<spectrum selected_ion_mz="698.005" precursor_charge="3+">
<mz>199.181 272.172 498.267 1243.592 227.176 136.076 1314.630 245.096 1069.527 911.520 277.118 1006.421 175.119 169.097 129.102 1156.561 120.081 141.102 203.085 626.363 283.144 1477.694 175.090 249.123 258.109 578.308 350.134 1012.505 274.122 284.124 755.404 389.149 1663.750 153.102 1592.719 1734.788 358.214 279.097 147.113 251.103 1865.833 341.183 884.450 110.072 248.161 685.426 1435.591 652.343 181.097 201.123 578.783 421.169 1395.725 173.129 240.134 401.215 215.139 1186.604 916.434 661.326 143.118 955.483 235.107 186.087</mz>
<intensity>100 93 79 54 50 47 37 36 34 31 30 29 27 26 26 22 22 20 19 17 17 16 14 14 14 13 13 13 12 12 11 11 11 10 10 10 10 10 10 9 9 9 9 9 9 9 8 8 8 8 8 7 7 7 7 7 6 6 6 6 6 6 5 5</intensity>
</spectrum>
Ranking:
* LIMAADYASSGGAEEKPPER - 0.99
PTMs: none
Molecular formula: C89H142N24O32S
Matched intensity: 58%
Cleavages seen: 17 of 19
Neutral mass: 2090.993 Da
Peak annotations: 136.076 (Imm-Y) | 175.090 (int MA-CO) | 175.119 (y1) | 186.087 (int GGA) | 199.181 (a2) | 203.085 (int MA) | 227.176 (b2) | 235.107 (int YA) | 251.103 (int DY-CO) | 258.109 (int AAD) | 274.122 (int MAA) | 279.097 (int DY) | 350.134 (int ADY) | 358.214 (b3) | 389.149 (int MAAD) | 401.215 (y3) | 421.169 (int AADY) | 498.267 (y4) | 578.783 (y11²⁺) | 626.363 (y5) | 755.404 (y6) | 884.450 (y7) | 955.483 (y8) | 1012.505 (y9) | 1069.527 (y10) | 1156.561 (y11) | 1243.592 (y12) | 1314.630 (y13) | 1477.694 (y14) | 1592.719 (y15) | 1663.750 (y16) | 1734.788 (y17) | 1865.833 (y18)

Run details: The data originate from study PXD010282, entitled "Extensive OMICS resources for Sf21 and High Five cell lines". Organisms in this study: Spodoptera frugiperda and Trichoplusia ni. Experimental condition: strain: Sf21; material: cells; extract: tryptic peptides, high pH reversed-phase prefractionated; method: MaxQuant Andromeda peak list, HCD FTMS. Proteins were digested with trypsin. Charge deconvolution was applied to those fragments whose charge was readable.